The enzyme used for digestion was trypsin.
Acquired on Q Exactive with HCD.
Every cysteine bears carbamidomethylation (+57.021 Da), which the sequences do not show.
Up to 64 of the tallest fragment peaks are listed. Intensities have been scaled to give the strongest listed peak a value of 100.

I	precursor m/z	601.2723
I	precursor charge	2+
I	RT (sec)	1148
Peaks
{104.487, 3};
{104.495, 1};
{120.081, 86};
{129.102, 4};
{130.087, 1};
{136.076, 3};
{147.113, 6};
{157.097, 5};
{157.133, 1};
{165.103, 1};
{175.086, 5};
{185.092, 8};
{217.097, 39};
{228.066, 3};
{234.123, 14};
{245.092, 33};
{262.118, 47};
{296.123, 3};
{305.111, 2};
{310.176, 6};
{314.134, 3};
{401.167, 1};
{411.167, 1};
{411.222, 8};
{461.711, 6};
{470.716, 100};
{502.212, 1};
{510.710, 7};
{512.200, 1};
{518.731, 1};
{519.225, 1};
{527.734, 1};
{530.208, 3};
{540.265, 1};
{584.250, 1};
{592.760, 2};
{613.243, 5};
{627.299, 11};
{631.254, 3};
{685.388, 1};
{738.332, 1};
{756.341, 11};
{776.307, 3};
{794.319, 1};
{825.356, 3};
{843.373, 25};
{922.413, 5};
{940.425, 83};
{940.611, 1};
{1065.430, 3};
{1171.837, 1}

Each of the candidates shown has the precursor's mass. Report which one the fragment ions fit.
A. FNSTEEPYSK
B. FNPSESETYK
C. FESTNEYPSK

B = FNPSESETYK.

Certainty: 0.99
Peak annotations: 470.716 is y8++, 120.081 is imm. F, 940.425 is y8, 262.118 is b2, 245.092 is b2-NH3, 843.373 is y7, 234.123 is a2, 627.299 is y5, 756.341 is y6, 411.222 is y3, 185.092 is int PS, 147.113 is y1, 461.711 is y8-H2O++, 310.176 is y2, 157.097 is int PS-CO, 922.413 is y8-H2O, 129.102 is y1-H2O, 631.254 is int PSESET, 530.208 is int PSESE, 296.123 is int PSE-H2O, 136.076 is imm. Y, 314.134 is int PSE, 825.356 is y7-H2O, 592.760 is parent-NH3++, 540.265 is y4, 519.225 is y9-NH3++, 738.332 is y6-H2O, 401.167 is int PSES, 130.087 is y1-NH3, 527.734 is y9++, 518.731 is y9-H2O++